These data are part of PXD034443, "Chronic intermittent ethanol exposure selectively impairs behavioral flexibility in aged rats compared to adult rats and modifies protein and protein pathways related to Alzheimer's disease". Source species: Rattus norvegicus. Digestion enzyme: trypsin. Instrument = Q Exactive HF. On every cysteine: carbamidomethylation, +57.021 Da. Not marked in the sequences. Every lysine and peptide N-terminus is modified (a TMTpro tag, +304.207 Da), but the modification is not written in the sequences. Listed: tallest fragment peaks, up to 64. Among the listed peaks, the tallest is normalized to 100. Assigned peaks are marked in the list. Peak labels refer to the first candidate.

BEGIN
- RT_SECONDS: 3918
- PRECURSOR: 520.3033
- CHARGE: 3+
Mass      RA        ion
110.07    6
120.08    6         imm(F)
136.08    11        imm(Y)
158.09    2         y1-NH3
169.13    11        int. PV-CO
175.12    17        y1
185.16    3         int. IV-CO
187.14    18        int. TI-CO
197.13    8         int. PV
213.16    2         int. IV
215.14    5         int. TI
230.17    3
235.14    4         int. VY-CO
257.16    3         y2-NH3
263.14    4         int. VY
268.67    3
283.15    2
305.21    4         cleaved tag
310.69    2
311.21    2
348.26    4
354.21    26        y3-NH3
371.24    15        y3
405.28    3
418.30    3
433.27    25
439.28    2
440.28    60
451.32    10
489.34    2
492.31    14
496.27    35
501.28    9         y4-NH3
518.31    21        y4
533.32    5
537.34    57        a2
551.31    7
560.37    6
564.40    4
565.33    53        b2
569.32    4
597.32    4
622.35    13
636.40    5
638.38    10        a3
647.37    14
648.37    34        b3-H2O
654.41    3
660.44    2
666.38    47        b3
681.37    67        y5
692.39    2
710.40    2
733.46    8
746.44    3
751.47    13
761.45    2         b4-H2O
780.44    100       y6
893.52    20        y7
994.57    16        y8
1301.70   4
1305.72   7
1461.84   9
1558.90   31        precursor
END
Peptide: PYTIVYFPVR
Confidence: 99%
Chemical formula: C71[13C]7H116N14[15N]2O17 | Mass error: +0.1 ppm | Intensity explained: 68% | Bond coverage: 7 of 9